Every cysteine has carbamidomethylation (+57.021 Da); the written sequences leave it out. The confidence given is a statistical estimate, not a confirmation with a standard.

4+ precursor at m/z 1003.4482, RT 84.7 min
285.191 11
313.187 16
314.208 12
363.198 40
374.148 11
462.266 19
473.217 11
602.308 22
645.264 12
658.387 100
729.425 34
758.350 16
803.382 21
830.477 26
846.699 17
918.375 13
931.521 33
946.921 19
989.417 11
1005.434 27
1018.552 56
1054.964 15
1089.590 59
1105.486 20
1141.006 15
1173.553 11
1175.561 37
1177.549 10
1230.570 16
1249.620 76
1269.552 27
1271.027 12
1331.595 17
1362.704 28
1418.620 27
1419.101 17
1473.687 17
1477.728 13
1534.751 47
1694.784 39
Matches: {"SLLESEDCKLPSNPCATTN(+0.98)ACDKSTGPCISNPCGLR": "probable, 85%", "something unlisted": "unlikely, 15%"}
Mods: deamidation on N19; Elemental formula: C160H264N48O62S5; Monoisotopic mass: 4009.7584 Da; Intensity explained: 27%; Species: Homo sapiens; Neutral mass: 4009.764 Da
Matched peaks:
314.208 → b3
602.308 → y5
803.382 → y7
846.699 → y23^3
946.921 → y17^2
1054.964 → y19^2
1105.486 → y20^2
1141.006 → y21^2
1173.553 → y10
1175.561 → b10
1230.570 → y11
1269.552 → y23^2
1418.620 → y26^2
1473.687 → b13

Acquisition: Source organism: Homo sapiens. Experimental condition: material: hair. For digestion, trypsin was used. Instrument: Q Exactive, HCD.